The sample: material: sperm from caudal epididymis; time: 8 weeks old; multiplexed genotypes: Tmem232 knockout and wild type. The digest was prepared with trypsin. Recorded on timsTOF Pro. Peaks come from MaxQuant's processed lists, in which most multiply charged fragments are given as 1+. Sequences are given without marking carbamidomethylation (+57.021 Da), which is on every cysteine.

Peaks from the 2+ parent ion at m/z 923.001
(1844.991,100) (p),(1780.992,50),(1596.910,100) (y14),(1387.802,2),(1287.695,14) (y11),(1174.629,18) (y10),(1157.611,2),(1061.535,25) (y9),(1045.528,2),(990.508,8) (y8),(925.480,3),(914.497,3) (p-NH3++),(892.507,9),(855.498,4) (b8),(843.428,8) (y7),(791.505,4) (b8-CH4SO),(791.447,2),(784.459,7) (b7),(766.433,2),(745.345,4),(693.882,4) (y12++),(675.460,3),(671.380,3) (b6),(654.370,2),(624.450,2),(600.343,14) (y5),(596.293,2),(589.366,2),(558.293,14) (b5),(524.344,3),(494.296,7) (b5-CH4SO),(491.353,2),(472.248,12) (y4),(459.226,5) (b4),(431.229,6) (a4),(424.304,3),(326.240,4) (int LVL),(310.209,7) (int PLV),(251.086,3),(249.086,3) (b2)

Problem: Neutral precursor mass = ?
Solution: First m/z − 1.00728, then × 2: 1843.987 Da.

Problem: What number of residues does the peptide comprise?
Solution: It contains 16 residues.

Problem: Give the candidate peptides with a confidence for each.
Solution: TM(ox)PLVLLAFQDKPEAR
Certainty: 0.99

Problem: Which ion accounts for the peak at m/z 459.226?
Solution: Identity of m/z 459.226: b4 - the first 4 residues (TMPL), charge 1+.

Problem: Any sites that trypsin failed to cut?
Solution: No missed sites.

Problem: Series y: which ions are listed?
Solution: y4, y5, y7, y8, y9, y10, y11, y12 and y14.

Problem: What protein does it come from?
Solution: Serine (or cysteine) peptidase inhibitor, clade A (alpha-1 antiproteinase, antitrypsin), member 16 (Serpina16, D3Z660), residues 75 to 90.